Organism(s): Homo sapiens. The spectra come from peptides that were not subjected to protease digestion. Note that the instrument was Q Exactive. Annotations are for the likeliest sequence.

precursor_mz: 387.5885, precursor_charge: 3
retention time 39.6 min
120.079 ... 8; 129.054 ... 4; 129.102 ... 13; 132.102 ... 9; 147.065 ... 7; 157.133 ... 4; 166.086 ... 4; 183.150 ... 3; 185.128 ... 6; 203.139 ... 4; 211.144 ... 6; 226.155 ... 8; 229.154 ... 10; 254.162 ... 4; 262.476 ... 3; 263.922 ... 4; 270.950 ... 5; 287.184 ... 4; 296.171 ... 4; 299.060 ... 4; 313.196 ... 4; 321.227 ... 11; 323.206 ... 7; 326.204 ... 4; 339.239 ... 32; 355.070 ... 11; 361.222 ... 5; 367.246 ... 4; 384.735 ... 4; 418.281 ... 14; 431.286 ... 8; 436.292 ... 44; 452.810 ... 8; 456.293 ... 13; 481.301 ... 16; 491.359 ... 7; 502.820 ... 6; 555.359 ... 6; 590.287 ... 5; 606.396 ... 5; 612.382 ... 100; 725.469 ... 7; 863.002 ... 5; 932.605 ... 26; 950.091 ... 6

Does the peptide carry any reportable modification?
Modifications to report: none.

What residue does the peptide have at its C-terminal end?
L/I, that is, leucine or isoleucine.

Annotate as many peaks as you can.
y(1)	132.102
y(2)-H2O	211.144
b(2)	226.155
y(2)	229.154
internal-GVR	313.196
b(3)-H2O	321.227
b(3)	339.239
b(4)-H2O	418.281
b(8)(2+)	431.286
b(4)	436.292
y(4)	456.293
y(5)	555.359
b(6)	606.396
y(6)	612.382
y(7)	725.469
b(9)	932.605

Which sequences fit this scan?
KPLPLGVRAPL, 0.99

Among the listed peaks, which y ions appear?
y1, y2, y4, y5, y6 and y7.